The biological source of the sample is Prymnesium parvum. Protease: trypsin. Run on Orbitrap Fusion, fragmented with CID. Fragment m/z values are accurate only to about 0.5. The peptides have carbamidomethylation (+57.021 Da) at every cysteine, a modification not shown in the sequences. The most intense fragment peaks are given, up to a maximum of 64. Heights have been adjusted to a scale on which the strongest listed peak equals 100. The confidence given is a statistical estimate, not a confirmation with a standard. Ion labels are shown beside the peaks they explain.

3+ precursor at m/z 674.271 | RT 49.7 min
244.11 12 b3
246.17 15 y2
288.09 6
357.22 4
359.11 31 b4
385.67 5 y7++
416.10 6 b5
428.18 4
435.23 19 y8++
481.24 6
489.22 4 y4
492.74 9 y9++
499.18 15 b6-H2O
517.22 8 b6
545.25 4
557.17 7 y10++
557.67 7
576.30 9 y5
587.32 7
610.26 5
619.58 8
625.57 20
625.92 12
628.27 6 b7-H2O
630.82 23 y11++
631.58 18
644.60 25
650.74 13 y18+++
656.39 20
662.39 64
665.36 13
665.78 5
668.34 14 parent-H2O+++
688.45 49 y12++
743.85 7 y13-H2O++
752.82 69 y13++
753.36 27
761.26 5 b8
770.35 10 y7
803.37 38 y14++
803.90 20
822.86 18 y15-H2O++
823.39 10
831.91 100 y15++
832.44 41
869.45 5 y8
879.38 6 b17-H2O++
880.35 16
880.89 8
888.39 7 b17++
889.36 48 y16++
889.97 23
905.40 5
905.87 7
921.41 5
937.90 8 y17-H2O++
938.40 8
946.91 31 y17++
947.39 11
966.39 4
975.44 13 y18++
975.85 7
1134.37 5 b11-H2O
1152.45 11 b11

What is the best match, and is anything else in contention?
AGDDGTEDFEDVGHSNEAR
Probability: 99%

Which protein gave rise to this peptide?
Cytochrome b5 heme-binding domain-containing protein (AB1Y20_009798, A0AB34K5K5), residues 59 to 77.

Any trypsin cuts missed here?
No missed cleavages.

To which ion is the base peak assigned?
At m/z 831.91 the ion is y15++, which denotes the last 15 residues (GTEDFEDVGHSNEAR), charge 2+.